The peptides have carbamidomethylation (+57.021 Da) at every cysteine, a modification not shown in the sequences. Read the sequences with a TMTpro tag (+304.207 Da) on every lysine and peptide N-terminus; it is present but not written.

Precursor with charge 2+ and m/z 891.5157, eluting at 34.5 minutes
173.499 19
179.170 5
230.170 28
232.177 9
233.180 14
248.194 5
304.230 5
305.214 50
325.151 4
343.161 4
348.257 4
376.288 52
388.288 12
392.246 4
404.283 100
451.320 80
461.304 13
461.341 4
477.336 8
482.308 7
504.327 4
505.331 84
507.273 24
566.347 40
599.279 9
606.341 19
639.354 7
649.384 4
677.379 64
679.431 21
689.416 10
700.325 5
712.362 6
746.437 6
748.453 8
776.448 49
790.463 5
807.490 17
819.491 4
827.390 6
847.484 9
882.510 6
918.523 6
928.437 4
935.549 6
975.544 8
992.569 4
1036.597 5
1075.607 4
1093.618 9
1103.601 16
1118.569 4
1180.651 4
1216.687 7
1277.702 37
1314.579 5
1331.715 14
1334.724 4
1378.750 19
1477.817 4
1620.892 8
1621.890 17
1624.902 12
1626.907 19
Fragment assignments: 305.214 is whole tag, 343.161 is internal TPSG, 376.288 is a1, 404.283 is b1, 451.320 is y1, 477.336 is a2, 505.331 is b2, 566.347 is y2, 599.279 is internal PSGTQQ, 639.354 is y9 2+, 679.431 is y3, 689.416 is b4, 746.437 is b5, 790.463 is y4-NH3, 807.490 is y4, 819.491 is a6, 847.484 is b6, 882.510 is prec-H2O 2+, 918.523 is y5-NH3, 935.549 is y5, 975.544 is b7, 1036.597 is y6, 1075.607 is y7-H2O, 1093.618 is y7, 1103.601 is b8, 1180.651 is y8, 1216.687 is b9, 1277.702 is y9, 1331.715 is b10, 1378.750 is y10
Putative IDs:
  VTPSGTQQIDK: 99%
Mods: only the fixed ones
Precursor mass error: -0.7 ppm
Matched intensity: 61%
Bond coverage: 10 of 10
Species: Rattus norvegicus
Residues whose order the peaks leave open: none

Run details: The specimen is from Rattus norvegicus. The sample: material: whole brain. Digested with trypsin. Precursors were fragmented using HCD; instrument: Orbitrap Fusion.